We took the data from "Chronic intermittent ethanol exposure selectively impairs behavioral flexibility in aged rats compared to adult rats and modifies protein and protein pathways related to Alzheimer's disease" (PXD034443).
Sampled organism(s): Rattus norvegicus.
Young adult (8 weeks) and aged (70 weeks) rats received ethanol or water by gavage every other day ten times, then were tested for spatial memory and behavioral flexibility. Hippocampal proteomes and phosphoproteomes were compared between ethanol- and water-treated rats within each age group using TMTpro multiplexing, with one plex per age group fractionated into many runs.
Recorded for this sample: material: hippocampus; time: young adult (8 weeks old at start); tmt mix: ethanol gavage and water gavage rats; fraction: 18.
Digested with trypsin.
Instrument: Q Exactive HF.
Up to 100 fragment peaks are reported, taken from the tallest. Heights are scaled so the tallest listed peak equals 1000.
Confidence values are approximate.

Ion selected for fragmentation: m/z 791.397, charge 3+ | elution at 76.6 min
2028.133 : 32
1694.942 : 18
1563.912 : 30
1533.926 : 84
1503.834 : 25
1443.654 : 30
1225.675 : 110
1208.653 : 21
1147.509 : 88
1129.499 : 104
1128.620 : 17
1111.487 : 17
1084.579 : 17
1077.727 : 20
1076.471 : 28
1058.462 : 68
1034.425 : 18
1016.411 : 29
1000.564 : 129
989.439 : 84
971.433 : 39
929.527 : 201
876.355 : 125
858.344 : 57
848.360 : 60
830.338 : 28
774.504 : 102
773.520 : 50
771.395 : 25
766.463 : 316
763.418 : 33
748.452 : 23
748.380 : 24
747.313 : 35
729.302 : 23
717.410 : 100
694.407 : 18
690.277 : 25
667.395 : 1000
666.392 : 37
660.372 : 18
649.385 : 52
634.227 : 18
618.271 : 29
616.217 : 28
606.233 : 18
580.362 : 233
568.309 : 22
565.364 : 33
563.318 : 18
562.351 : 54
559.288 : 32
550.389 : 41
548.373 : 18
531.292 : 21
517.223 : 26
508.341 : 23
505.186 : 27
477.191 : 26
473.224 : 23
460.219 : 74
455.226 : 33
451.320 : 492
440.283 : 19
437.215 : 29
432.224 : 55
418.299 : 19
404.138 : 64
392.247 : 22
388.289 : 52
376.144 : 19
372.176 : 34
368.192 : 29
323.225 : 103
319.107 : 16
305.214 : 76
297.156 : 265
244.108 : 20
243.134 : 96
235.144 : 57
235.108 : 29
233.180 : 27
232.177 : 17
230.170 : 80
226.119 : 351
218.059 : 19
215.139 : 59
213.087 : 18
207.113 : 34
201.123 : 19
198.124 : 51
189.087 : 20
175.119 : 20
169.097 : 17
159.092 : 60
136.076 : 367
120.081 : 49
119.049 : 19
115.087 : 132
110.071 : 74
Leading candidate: LEETC(+57.02)GWLSAPQAYVSEK(+304.21)
Match confidence: 99%
Monoisotopic mass: 2371.1691 Da
Explained intensity: 73%
Cleavages seen: 15 of 17
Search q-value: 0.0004
Species: Rattus norvegicus
Observed mass: 2371.169 Da
Order not fixed by the main ion series: L1-E2, C5-G6
Fragment matches: 667.395 [y3] | 451.320 [y1] | 136.076 [imm(Y)] | 226.119 [PQ internal] | 766.463 [y4] | 297.156 [APQ internal] | 580.362 [y2] | 929.527 [y5] | 1000.564 [y6] | 876.355 [b7] | 1225.675 [y8] | 1129.499 [b10-H2O] | 243.134 [b2] | 1147.509 [b10] | 989.439 [b8] | 305.214 [cleaved tag] | 460.219 [PQAY internal] | 1058.462 [b9-H2O] | 404.138 [C(+57.02)GW internal] | 159.092 [imm(W)] | 848.360 [a7] | 215.139 [a2] | 858.344 [b7-H2O] | 562.351 [y2-H2O] | 649.385 [y3-H2O] | 198.124 [PQ-CO internal] | 971.433 [b8-H2O] | 207.113 [AY-CO internal] | 372.176 [b3] | 559.288 [PQAYV internal] | 1443.654 [b13] | 235.108 [AY internal] | 368.192 [APQA internal] | 1076.471 [b9] | 505.186 [TC(+57.02)GW internal] | 517.223 [C(+57.02)GWL internal] | 690.277 [b6] | 748.452 [y4-H2O] | 473.224 [b4] | 1208.653 [y8-NH3] | 244.108 [GW internal] | 201.123 [LS internal] | 218.059 [C(+57.02)G internal] | 1128.620 [y7] | 169.097 [AP internal] | 319.107 [TC(+57.02)G internal]